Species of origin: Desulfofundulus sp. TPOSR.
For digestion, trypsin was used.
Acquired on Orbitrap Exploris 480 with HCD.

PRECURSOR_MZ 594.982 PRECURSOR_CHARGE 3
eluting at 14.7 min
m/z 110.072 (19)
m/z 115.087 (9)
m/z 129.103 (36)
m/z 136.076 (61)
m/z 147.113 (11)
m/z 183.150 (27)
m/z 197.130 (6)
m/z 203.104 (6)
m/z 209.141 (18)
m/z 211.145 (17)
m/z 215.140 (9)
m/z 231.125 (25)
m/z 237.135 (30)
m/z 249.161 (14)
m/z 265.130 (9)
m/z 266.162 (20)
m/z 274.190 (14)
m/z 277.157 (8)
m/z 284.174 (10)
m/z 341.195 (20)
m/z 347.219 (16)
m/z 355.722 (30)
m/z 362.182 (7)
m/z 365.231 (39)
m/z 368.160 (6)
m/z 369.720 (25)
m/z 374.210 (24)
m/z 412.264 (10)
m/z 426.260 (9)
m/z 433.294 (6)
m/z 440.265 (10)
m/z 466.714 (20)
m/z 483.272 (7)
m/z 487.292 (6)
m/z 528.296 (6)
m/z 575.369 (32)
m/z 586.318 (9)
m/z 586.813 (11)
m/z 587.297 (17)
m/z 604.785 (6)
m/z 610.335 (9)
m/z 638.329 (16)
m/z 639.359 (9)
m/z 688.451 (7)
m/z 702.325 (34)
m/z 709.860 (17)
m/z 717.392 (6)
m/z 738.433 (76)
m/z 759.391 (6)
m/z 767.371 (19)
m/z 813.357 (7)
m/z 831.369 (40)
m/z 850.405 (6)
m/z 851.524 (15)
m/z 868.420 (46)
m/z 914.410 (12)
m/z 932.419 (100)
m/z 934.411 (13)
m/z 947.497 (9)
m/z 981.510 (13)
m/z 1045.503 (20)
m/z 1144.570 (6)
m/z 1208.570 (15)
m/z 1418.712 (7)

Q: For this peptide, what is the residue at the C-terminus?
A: K, lysine.

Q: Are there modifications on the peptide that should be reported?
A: Yes. The peptide carries the following: oxidation on M11.

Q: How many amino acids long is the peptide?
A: Peptide length = 15 residues.

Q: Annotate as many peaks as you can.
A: imm H (110.072) | y1-H2O (129.103) | imm Y (136.076) | y1 (147.113) | internal-PI-CO (183.150) | internal-VP (197.130) | internal-HV-CO (209.141) | internal-PI (211.145) | internal-IT (215.140) | internal-HV (237.135) | internal-IY-CO (249.161) | b2 (266.162) | internal-IY (277.157) | y2 (284.174) | y3 (341.195) | b3-H2O (347.219) | b3 (365.231) | b6^2+ (369.720) | internal-PIY (374.210) | b7^2+ (426.260) | y4 (440.265) | y8^2+ (466.714) | internal-PIYI (487.292) | b5 (575.369) | y5 (587.297) | y10^2+ (604.785) | y6-CH4SO (638.329) | y6 (702.325) | y12^2+ (709.860) | b6 (738.433) | y13^2+ (759.391) | y7-CH4SO (767.371) | y7-H2O (813.357) | y7 (831.369) | b7 (851.524) | y8-CH4SO (868.420) | y8-H2O (914.410) | y8 (932.419) | y9-CH4SO (981.510) | y9 (1045.503) | y10-CH4SO (1144.570) | y10 (1208.570) | y12 (1418.712)

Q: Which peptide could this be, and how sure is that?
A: KHVPIYITEDM(+15.99)VGHK (confidence 0.99)